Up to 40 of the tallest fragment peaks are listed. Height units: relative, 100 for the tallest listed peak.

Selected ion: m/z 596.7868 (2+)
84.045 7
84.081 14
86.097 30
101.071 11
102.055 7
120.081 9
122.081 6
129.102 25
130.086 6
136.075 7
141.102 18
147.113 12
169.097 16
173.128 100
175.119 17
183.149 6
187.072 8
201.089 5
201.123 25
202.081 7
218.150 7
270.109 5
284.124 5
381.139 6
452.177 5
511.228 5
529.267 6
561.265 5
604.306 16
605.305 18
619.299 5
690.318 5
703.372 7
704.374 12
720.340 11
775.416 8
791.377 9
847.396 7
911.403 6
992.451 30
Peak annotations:
147.113  y1
720.340  y6
791.377  y7
992.451  y9
201.123  b2
129.102  y1-18
130.086  y1-17
173.128  a2
202.081  int(SN)
84.045  imm. E-18
84.081  imm. K-17
86.097  imm. L/I
102.055  imm. E
Peptide: TVSNATDDLEK (confidence 99%)
Modifications: none
Mass error: -2.4 ppm
Share of listed intensity explained: 55%
Bond coverage: 4 of 10
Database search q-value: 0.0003
Protein: Myosin motor domain-containing protein (PANT1444_LOCUS8416, A0A7S0HLT6)
Location: 113-123
Measured neutral mass: 1191.559 Da
Order not shown by the fragments: T1-V2, S3-N4, T6-E10

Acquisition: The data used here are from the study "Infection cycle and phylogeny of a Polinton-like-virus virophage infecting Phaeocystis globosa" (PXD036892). Sample details: method: Q Exactive HF. The enzyme used for digestion was trypsin. The data were collected using HCD fragmentation.